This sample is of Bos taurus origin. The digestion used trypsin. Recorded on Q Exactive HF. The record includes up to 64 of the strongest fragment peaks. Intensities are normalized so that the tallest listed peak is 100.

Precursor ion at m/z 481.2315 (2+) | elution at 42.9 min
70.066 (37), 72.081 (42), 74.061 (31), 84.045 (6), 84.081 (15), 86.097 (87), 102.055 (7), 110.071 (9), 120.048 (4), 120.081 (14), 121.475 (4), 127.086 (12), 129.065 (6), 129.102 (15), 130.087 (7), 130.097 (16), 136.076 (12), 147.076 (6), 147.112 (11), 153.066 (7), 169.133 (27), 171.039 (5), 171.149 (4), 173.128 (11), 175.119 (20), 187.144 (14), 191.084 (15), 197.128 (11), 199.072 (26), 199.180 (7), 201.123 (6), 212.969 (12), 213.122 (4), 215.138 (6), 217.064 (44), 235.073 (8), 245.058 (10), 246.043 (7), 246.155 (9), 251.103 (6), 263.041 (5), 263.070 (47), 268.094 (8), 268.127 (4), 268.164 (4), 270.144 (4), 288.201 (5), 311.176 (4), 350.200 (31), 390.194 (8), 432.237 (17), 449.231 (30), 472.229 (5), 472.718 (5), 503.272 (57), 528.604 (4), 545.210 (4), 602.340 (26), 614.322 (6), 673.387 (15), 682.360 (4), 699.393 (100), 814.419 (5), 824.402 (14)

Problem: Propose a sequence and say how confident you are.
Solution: M[+15.9949]DPVAWAR (confident)

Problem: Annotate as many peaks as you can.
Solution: y6 699.393, y4 503.272, b2 263.070, imm(V) 72.081, imm(P) 70.066, y6^2+ 350.200, prec-CH4SO^2+ 449.231, internal-PV-CO 169.133, y5 602.340, b2-CH4SO 199.072, y1 175.119, y3 432.237, internal-PV 197.128, b2-H2O 245.058, y2 246.155, a2 235.073, prec-H2O^2+ 472.229, prec-NH3^2+ 472.718, y7 814.419, internal-PVA 268.164, a1 120.048, y6-NH3 682.360

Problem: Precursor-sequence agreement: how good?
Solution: Theoretical m/z = 481.2316, thus error = -0.3 ppm.

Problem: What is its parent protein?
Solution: Sushi domain containing 2 (SUSD2, F1MSE7), residues 308 to 315.